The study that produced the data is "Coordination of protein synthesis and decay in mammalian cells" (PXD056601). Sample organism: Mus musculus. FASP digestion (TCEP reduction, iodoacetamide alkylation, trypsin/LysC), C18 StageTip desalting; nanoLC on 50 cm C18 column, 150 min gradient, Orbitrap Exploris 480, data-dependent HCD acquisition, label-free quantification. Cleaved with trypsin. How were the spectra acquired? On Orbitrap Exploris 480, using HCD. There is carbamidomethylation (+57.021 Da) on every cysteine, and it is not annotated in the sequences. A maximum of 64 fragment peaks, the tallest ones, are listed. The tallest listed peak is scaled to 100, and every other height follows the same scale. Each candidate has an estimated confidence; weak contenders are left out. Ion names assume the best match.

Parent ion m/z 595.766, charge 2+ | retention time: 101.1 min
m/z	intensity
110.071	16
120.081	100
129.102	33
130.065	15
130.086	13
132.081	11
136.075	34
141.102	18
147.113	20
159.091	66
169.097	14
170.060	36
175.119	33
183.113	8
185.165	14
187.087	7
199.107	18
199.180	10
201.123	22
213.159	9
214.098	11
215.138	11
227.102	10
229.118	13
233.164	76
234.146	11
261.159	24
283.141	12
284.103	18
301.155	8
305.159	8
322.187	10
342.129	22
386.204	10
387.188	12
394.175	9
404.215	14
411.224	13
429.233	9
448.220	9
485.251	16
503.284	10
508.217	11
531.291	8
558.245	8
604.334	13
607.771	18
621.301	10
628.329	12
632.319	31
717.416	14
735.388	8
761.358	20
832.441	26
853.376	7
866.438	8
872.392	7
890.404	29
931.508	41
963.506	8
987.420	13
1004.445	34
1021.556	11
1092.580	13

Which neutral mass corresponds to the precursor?
Mass (neutral) 1189.517 Da, computed as (m/z − 1.00728) × 2.

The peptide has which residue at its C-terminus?
Arginine, i.e. R.

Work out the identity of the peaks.
120.081 F immonium | 159.091 W immonium | 136.075 Y immonium | 1004.445 y7 | 175.119 y1 | 632.319 y4 | 890.404 y6 | 761.358 y5 | 284.103 b2-NH3 | 485.251 y3 | 987.420 y7-NH3 | 322.187 y2 | 305.159 y2-NH3 | 872.392 y6-H2O

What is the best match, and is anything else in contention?
WNEEFYFR
Certainty: near certain
Further peaks fit a co-eluting peptide: FIVDLTVQEK [z=2] - 147.113 y1 | 261.159 b2 | 404.215 y3 | 503.284 y4 | 604.334 y5 | 717.416 y6 | 832.441 y7 | 931.508 y8